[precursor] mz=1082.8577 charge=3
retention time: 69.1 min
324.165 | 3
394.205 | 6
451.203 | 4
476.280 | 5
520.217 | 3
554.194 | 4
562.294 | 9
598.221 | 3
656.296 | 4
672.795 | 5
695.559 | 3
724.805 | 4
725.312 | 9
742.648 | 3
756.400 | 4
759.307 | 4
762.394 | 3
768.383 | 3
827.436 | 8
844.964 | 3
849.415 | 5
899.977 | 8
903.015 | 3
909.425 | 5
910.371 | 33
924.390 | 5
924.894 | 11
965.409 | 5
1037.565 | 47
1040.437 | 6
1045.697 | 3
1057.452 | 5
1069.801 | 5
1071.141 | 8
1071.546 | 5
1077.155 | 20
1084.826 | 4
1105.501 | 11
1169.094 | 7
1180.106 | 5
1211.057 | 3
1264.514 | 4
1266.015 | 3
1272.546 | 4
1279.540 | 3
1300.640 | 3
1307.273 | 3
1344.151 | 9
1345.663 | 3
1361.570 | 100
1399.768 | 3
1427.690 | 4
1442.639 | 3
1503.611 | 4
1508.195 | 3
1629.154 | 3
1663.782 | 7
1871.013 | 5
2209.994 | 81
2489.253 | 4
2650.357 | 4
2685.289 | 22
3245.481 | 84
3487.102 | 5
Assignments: y4 (598.221), y7 (910.371), y10 (1264.514), y11 (1361.570), y12(2+) (724.805), y16(2+) (924.390), y20 (2209.994), y20(2+) (1105.501), y25 (2685.289), b5 (394.205), b7 (562.294), b9 (756.400), b10 (827.436), b12 (1037.565), b16 (1399.768), y13-18(2+) (759.307), parent-17(3+) (1077.155), PPAPI internal (476.280)
Proposed peptide: AGPPAPAPPAPIPPPAPSQSSPPEQPQSM(ox)EM(ox)R 90%
Formula: C141H220N38O46S2
Error: +0.8 ppm
Intensity explained: 56%
Cleavages seen: 11 of 31
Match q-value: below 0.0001
Source protein: RelA-associated inhibitor (PPP1R13L, Q8WUF5)
Location: 577-608
Organism: Homo sapiens
Neutral mass: 3245.551 Da
Residues whose order the peaks leave open: A1-A5, P6-A7, P11-I12, P13-A16, P17-S20, P23-Q25, P26-S28, M29-R32

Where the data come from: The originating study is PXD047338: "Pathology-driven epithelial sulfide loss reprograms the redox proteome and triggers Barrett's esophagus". The sample material stems from Homo sapiens. Experimental condition: material: esophageal biopsy. Proteins were subjected to digestion with trypsin. The instrument was timsTOF Pro 2.